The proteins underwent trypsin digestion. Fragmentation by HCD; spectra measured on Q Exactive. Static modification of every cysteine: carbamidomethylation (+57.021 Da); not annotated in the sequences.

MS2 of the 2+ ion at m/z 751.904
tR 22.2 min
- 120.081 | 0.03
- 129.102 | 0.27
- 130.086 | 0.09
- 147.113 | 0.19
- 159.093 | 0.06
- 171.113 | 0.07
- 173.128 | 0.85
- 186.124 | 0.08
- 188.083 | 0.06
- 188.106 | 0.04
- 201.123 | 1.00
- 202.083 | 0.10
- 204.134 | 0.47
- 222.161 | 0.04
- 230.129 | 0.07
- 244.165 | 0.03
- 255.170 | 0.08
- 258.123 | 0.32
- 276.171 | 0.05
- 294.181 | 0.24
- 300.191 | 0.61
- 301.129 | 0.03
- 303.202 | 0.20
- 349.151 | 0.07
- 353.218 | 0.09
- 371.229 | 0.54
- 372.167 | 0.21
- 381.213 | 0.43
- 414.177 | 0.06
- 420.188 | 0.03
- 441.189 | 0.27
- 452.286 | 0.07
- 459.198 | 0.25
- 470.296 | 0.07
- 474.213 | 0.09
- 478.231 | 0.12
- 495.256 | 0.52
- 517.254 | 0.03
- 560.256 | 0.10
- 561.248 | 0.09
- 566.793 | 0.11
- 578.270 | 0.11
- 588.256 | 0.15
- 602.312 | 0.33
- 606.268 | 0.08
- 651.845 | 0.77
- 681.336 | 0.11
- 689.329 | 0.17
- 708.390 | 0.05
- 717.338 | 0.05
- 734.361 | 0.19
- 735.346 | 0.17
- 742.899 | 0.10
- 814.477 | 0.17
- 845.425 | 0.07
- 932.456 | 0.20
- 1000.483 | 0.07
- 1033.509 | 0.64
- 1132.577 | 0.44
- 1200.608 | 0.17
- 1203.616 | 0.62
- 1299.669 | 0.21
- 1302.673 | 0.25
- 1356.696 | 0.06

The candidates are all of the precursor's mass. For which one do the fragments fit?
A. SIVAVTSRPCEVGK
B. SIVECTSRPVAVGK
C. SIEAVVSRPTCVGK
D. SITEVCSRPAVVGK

A, namely SIVAVTSRPCEVGK.

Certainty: 0.99
Labelled peaks:
y1	147.113
y2	204.134
y3	303.202
y6	689.329
y7	845.425
y8	932.456
y9	1033.509
y9++	517.254
y10	1132.577
y10++	566.793
y11	1203.616
y11++	602.312
y12	1302.673
y12++	651.845
y13++	708.390
b2	201.123
b3	300.191
b4	371.229
b5	470.296
b8	814.477
b11	1200.608
b12	1299.669
b13	1356.696
y1-H2O	129.102
y1-NH3	130.086
y2-H2O	186.124
b4-H2O	353.218
b5-H2O	452.286
a2	173.128
precursor-H2O++	742.899
internal VA	171.113